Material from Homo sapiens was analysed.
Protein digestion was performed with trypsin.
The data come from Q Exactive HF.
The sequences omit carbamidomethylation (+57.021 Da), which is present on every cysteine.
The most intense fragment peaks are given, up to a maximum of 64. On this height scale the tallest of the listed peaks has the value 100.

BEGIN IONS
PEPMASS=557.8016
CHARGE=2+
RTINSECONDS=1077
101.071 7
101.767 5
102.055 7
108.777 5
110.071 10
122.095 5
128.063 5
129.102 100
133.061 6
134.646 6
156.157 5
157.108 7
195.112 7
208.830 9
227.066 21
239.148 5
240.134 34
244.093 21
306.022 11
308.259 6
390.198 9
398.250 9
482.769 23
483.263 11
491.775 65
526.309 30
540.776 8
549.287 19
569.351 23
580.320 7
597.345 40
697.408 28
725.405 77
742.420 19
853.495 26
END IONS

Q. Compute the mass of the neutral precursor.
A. 1113.589 Da = 2 × (m/z − 1.00728).

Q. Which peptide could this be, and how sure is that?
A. RLQQAQKEN
Est. probability: 0.99

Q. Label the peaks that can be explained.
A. imm(Q) (101.071), imm(E) (102.055), y1 (133.061), y2-H2O (244.093), y3 (390.198), b3 (398.250), b8-H2O++ (482.769), b8-NH3++ (483.263), b8++ (491.775), b4 (526.309), precursor-NH3++ (549.287), a5 (569.351), b5-NH3 (580.320), b5 (597.345), a6 (697.408), b6 (725.405), b7 (853.495)

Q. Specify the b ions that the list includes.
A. b3, b4, b5, b6, b7 and b8.